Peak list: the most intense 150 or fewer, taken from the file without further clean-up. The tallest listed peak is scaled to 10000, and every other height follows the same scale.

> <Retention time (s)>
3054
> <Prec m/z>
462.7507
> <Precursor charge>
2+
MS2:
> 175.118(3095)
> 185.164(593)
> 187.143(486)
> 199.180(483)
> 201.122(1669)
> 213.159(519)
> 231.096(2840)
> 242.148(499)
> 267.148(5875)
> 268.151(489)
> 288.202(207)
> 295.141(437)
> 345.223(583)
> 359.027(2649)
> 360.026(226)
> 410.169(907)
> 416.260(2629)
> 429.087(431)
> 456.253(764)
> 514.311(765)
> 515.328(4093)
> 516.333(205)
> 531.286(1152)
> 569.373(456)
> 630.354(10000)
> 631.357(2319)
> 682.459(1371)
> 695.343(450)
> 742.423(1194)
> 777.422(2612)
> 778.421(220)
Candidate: FFDVAGLR (0.99)
Mods: none; Calculated monoisotopic mass: 923.4865 Da; Precursor error: +0.4 ppm; Bonds covered: 7 of 7; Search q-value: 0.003; Residues the ladder does not order: none
Annotation:
y1 175.12
y2 288.20
y3 345.22
y4 416.26
y5 515.33
y6 630.35
y7 777.42
b2 295.14
b3 410.17
a2 267.15
int AGL 242.15
a2 M+1 268.15
y5 M+1 516.33
y6 M+1 631.36
y7 M+1 778.42

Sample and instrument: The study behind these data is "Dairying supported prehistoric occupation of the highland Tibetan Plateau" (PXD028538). Recorded for this sample: extract: SP3 protein extraction, tryptic peptides. Proteins were digested with trypsin. Acquired on Q Exactive.